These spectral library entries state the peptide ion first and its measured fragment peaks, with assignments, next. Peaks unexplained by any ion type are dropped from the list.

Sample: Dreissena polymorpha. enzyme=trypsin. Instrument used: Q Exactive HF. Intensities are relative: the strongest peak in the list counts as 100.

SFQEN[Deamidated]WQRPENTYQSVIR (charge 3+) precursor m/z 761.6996
159.092	12	immonium W
175.119	35	y1
207.113	100	a2
235.107	16	b2
602.358	13	y5
681.863	15	y11(2+)
745.889	14	y12(2+)
746.385	15	y12(2+) 13C
765.424	8	y6
838.929	69	y13(2+)
887.933	7	y14-NH3(2+)
896.447	38	y14(2+)
952.461	14	y15-NH3(2+)
960.969	22	y15(2+)
980.516	6	y8
1016.484	6	y16-NH3(2+)
1024.985	7	y16(2+)
1091.542	5	y9-H2O
1206.605	18	y10
Match probability: 0.98